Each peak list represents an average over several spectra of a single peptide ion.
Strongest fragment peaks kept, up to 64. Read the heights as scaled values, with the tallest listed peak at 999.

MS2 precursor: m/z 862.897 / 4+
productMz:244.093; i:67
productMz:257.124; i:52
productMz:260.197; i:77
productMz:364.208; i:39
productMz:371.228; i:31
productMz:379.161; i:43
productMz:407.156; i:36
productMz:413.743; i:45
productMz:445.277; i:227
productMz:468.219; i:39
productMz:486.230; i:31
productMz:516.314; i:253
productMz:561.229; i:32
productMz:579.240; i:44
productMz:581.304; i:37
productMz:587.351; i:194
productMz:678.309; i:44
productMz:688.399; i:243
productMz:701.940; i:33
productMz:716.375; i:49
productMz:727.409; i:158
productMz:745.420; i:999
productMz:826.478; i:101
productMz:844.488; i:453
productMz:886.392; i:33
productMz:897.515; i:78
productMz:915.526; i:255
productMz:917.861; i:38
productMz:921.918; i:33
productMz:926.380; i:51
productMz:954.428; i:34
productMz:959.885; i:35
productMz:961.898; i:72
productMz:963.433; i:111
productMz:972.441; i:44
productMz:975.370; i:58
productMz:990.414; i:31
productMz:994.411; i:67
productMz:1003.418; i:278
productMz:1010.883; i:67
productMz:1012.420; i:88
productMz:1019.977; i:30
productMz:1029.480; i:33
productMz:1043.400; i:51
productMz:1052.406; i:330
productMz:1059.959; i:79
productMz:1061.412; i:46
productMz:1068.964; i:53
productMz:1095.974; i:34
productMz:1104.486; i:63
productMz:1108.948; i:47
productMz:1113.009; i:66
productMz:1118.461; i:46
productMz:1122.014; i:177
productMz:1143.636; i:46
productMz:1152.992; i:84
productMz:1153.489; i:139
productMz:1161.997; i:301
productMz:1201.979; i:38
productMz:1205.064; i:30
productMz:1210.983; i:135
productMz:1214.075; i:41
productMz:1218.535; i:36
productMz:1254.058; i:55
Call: DAGYTAVIS[Phospho]HRS[Phospho]GETEDATIADLAVGTAAGQIK (confidence 35%) / DAGYTAVIS[Phospho]HRSGET[Phospho]EDATIADLAVGTAAGQIK (confidence 30%) / DAGYTAVISHRS[Phospho]GET[Phospho]EDATIADLAVGTAAGQIK (confidence 30%)
Too few site-determining ions to place the modification firmly.
Taxon: Escherichia coli
Peak annotations (first sequence):
productMz:244.093; i:67; ion:b3
productMz:257.124; i:52; ion:AGQ internal
productMz:260.197; i:77; ion:y2
productMz:364.208; i:39; ion:y8-H2O++
productMz:371.228; i:31; ion:y3-NH3
productMz:379.161; i:43; ion:a4
productMz:407.156; i:36; ion:b4
productMz:413.743; i:45; ion:y9-H2O++
productMz:445.277; i:227; ion:y4
productMz:468.219; i:39; ion:unknown
productMz:486.230; i:31; ion:unknown
productMz:516.314; i:253; ion:y5
productMz:561.229; i:32; ion:b6-H2O
productMz:579.240; i:44; ion:b6
productMz:581.304; i:37; ion:unknown
productMz:587.351; i:194; ion:y6
productMz:678.309; i:44; ion:b7
productMz:688.399; i:243; ion:y7
productMz:701.940; i:33; ion:unknown
productMz:716.375; i:49; ion:unknown
productMz:727.409; i:158; ion:y8-H2O
productMz:745.420; i:999; ion:y8
productMz:826.478; i:101; ion:y9-H2O
productMz:844.488; i:453; ion:y9
productMz:886.392; i:33; ion:unknown
productMz:897.515; i:78; ion:y10-H2O
productMz:915.526; i:255; ion:y10
productMz:917.861; i:38; ion:b16++
productMz:921.918; i:33; ion:unknown
productMz:926.380; i:51; ion:b17-H3PO4++
productMz:954.428; i:34; ion:unknown
productMz:959.885; i:35; ion:unknown
productMz:961.898; i:72; ion:b18-H3PO4++
productMz:963.433; i:111; ion:unknown
productMz:972.441; i:44; ion:unknown
productMz:975.370; i:58; ion:b17++
productMz:990.414; i:31; ion:unknown
productMz:994.411; i:67; ion:unknown
productMz:1003.418; i:278; ion:unknown
productMz:1010.883; i:67; ion:b18++
productMz:1012.420; i:88; ion:b19-H3PO4++
productMz:1019.977; i:30; ion:unknown
productMz:1029.480; i:33; ion:unknown
productMz:1043.400; i:51; ion:unknown
productMz:1052.406; i:330; ion:b19-H2O++
productMz:1059.959; i:79; ion:unknown
productMz:1061.412; i:46; ion:b19++
productMz:1068.964; i:53; ion:b20-H3PO4++
productMz:1095.974; i:34; ion:unknown
productMz:1104.486; i:63; ion:b21-H3PO4++
productMz:1108.948; i:47; ion:b20-H2O++
productMz:1113.009; i:66; ion:unknown
productMz:1118.461; i:46; ion:unknown
productMz:1122.014; i:177; ion:unknown
productMz:1143.636; i:46; ion:y12
productMz:1152.992; i:84; ion:unknown
productMz:1153.489; i:139; ion:unknown
productMz:1161.997; i:301; ion:b22-H3PO4++
productMz:1201.979; i:38; ion:b22-H2O++
productMz:1205.064; i:30; ion:unknown
productMz:1210.983; i:135; ion:b22++
productMz:1214.075; i:41; ion:unknown
productMz:1218.535; i:36; ion:b23-H3PO4++
productMz:1254.058; i:55; ion:b24-H3PO4++

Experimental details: Source organism: Escherichia coli. Precursor fragmentation: HCD.